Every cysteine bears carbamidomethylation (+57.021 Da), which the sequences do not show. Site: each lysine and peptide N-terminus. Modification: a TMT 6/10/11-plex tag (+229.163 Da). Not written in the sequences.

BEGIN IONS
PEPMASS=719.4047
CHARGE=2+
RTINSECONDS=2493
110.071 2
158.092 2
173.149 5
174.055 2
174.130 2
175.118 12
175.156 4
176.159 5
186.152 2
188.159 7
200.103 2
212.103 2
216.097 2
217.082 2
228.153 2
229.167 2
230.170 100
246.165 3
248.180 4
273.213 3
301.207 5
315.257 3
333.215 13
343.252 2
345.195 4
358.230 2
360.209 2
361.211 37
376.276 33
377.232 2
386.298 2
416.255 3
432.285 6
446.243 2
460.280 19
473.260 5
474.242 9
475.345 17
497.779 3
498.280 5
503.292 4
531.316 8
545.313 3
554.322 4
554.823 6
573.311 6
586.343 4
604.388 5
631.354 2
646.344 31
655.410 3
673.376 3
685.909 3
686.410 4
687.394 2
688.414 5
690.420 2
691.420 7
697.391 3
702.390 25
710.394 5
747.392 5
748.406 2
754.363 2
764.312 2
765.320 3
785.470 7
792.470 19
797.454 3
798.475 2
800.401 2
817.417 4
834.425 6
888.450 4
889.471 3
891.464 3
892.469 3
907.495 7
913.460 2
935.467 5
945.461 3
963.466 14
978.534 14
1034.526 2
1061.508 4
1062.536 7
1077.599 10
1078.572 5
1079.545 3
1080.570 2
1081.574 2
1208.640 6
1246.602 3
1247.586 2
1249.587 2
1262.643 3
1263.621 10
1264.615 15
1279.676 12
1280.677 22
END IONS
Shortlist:
1. MVADTSEVK, 99%
Elemental formula: C56[13C]8H110N12[15N]2O20S
Calculated mass: 1436.7951 Da
Explained intensity: 54%
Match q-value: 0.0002
Neutral mass: 1436.795 Da
Assigned peaks: cleaved tag 230.170; a1 333.215; b1 361.211; y1 376.276; a2 432.285; b2 460.280; y2 475.345; b3 531.316; y3 604.388; b4 646.344; y4 691.420; parent-H2O^2+ 710.394; b5 747.392; y5 792.470; b6 834.425; y6 907.495; a7 935.467; b7-H2O 945.461; b7 963.466; y7 978.534; b8 1062.536; y8 1077.599

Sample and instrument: The study's record names Homo sapiens and Mus musculus. The sample: method: TMT isobaric labelling, high pH reversed-phase fractionation, nanoLC-MS/MS DDA; fraction: fraction 10. The digest was prepared with trypsin. The fragmentation method was HCD.